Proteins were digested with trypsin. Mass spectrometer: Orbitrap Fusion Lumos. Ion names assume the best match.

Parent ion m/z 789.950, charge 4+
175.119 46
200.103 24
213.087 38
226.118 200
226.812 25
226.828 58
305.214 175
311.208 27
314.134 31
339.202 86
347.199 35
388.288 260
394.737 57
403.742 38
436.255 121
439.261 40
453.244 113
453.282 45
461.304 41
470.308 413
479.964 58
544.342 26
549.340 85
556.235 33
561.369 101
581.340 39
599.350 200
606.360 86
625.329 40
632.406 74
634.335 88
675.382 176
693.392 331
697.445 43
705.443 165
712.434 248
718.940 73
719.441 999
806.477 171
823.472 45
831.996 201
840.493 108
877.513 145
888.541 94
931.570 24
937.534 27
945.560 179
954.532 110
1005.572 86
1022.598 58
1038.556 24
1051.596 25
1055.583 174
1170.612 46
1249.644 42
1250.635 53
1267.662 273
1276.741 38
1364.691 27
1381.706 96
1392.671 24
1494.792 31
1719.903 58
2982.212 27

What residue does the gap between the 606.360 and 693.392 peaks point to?
The peaks are 87.032 apart, matching serine (S) with residue mass 87.032.

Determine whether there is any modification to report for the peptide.
Yes, the following: a TMTpro tag on the N-terminus and a TMTpro tag on K8.

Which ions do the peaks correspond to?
{"175.119": "y1 +R", "470.308": "y4 +PVV", "599.350": "y5 +E", "712.434": "y6 +L", "840.493": "y7 +Q", "954.532": "y8 +N", "1055.583": "y9 +T", "1170.612": "y10 +D", "1267.662": "y11 +P", "634.335": "y11++", "1381.706": "y12 +N", "1494.792": "y13 +I", "1719.903": "y15 +PQ", "436.255": "b1 +[TMTpro]-M", "549.340": "b2 +L", "606.360": "b3 +G", "693.392": "b4 +S", "806.477": "b5 +L", "877.513": "b6 +A", "1005.572": "b7 +Q", "719.441": "b8++ +K[TMTpro]", "831.996": "b10++ +PQ", "888.541": "b11++ +I", "945.560": "b12++ +N", "1051.596": "b14++ +PD", "453.282": "y4-NH3", "581.340": "y5-H2O", "823.472": "y7-NH3", "1038.556": "y9-NH3", "1249.644": "y11-H2O", "1250.635": "y11-NH3", "625.329": "y11-H2O++", "1364.691": "y12-NH3", "675.382": "b4-H2O", "200.103": "internal AQ", "213.087": "internal PD", "226.118": "internal PQ", "314.134": "internal PDT", "339.202": "internal PQI", "453.244": "internal PQIN", "556.235": "internal PDTNQ", "561.369": "internal QK[TMTpro]", "632.406": "internal AQK[TMTpro]", "305.214": "cleaved tag"}

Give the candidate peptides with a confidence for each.
[TMTpro]-MLGSLAQK[TMTpro]PQINPDTNQLEPVVR
Confidence in the match: near certain
Lower-ranked matches: none in contention

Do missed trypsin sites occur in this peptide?
None were missed.

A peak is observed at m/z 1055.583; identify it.
m/z 1055.583 is identified as y9, representing the last 9 residues (TNQLEPVVR), charge 1+.